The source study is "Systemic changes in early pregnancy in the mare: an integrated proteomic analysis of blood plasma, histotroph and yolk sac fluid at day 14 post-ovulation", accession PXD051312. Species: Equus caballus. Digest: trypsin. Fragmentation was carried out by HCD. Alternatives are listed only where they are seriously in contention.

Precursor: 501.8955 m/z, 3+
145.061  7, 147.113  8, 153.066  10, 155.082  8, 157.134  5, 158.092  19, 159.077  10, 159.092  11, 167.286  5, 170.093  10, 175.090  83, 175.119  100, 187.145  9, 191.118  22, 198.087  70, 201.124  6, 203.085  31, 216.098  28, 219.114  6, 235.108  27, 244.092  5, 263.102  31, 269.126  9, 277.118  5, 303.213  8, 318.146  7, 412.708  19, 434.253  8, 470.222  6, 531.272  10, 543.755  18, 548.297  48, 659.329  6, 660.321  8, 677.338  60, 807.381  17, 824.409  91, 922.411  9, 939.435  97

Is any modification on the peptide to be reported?
No, none to report.

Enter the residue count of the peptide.
The peptide has 13 residues.

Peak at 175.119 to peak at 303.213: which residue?
The observed gap, 128.094, agrees with the residue mass of lysine (K), 128.095.

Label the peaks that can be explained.
- y1, 175.12
- y2, 303.21
- y3, 434.25
- y4, 548.30
- y5, 677.34
- y6, 824.41
- y6(2+), 412.71
- y7, 939.44
- y7(2+), 470.22
- y8(2+), 543.76
- b2, 203.09
- y1-NH3, 158.09
- y4-NH3, 531.27
- y5-H2O, 659.33
- y6-NH3, 807.38
- y7-NH3, 922.41
- a2, 175.09
- int GS, 145.06
- int SA, 159.08
- int AF-CO, 191.12
- int AGS-H2O, 198.09
- int AGS, 216.10
- int AF, 219.11
- int FD-CO, 235.11
- int EN, 244.09
- int FD, 263.10
- int FE, 277.12

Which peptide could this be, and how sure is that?
MAGSAFDFENMKR
Confidence in the match: 99%
Close rivals: none